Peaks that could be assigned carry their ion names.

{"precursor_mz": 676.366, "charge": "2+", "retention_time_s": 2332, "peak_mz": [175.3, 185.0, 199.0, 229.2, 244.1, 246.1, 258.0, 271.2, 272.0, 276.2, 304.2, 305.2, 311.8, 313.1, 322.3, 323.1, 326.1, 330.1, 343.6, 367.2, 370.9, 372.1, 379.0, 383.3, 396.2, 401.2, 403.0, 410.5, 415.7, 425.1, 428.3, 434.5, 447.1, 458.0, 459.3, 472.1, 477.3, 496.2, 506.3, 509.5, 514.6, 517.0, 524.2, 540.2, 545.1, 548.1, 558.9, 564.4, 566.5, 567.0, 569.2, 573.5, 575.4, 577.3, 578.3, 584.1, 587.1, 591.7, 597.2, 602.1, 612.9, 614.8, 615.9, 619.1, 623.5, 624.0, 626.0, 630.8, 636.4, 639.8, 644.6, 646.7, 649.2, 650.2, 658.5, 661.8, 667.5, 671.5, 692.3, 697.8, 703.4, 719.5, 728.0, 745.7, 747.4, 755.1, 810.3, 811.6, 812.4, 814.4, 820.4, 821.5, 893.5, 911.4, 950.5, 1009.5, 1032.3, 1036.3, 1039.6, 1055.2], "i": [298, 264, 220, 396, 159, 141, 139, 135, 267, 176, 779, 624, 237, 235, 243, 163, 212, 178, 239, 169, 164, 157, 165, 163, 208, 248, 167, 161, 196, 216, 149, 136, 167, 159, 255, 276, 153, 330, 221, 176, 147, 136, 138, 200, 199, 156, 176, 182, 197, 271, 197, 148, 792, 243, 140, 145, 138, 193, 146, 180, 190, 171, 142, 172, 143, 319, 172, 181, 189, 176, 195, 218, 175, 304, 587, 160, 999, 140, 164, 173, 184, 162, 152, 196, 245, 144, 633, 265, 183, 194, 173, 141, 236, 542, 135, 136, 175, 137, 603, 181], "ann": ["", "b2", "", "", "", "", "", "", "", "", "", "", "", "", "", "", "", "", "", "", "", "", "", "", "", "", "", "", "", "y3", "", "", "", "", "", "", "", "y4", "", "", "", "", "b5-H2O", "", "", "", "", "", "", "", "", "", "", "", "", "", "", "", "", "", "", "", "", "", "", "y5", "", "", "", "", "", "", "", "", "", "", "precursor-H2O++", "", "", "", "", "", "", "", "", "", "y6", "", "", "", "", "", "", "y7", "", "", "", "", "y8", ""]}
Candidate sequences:
1) ALQQTWQALHR [99%]
Modified residues: none
Formula: C60H94N20O16
Calculated mass: 1350.7157 Da
Intensity explained: 18%
Backbone bonds with an ion: 7 of 10
Protein match: Polyamine-modulated factor 1 (Pmf1, Q9CPV5)
Residues: 179-189
Observed mass: 1350.717 Da

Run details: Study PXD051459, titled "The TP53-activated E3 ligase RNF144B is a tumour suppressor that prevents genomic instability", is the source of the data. The sample under study is from Mus musculus. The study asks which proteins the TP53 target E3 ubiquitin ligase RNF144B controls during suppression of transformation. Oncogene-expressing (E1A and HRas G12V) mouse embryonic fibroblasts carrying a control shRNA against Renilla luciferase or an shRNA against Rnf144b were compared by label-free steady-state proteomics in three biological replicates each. Recorded for this sample: material: oncogene-expressing (E1A, HRas G12V) mouse embryonic fibroblasts; genotype: Rnf144b knockdown (shRNA); medium: DMEM with 10% FBS. Proteins were digested with trypsin. MS instrument: Orbitrap Eclipse | fragmentation: HCD. The fragment scans are low resolution (about ±0.5 m/z).